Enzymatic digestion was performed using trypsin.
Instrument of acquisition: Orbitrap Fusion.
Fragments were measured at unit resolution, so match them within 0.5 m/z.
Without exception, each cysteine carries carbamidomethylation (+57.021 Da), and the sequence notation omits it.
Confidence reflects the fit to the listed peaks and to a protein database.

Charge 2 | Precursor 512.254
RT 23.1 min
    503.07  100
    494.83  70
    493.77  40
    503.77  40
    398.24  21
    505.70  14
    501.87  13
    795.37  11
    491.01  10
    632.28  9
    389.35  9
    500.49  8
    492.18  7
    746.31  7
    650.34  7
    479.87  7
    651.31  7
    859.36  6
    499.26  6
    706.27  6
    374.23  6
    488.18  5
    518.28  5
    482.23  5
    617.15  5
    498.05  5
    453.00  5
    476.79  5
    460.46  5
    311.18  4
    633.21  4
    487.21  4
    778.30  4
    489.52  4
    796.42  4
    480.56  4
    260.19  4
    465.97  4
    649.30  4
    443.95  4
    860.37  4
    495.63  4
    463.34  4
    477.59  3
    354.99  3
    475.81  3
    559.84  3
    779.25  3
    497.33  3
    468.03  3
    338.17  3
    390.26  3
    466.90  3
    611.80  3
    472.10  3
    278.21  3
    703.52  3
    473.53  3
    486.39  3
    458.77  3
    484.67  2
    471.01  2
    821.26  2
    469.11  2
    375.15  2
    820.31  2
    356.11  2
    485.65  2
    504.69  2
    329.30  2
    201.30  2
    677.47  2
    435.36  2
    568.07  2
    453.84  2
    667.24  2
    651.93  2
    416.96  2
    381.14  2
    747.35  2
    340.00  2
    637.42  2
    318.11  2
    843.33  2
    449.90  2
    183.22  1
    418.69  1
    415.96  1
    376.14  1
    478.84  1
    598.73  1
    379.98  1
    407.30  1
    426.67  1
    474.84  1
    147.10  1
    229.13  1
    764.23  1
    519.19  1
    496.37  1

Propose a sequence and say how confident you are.
EVYNEELK (almost certain)

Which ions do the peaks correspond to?
y2 at 260.19 | y3 at 389.35 | y4 at 518.28 | y5 at 632.28 | y6 at 795.37 | y6++ at 398.24 | b3-H2O at 374.23 | b4-H2O at 488.18 | b5-H2O at 617.15 | b6-H2O at 746.31 | b7-H2O at 859.36 | parent-H2O++ at 503.07 | y3 iso1 at 390.26 | y4 iso1 at 519.19 | y5 iso1 at 633.21 | y6 iso1 at 796.42

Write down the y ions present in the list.
y2, y3, y4, y5 and y6.

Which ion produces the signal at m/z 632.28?
m/z 632.28 is due to y5, that is, the last 5 residues (NEELK), charge 1+.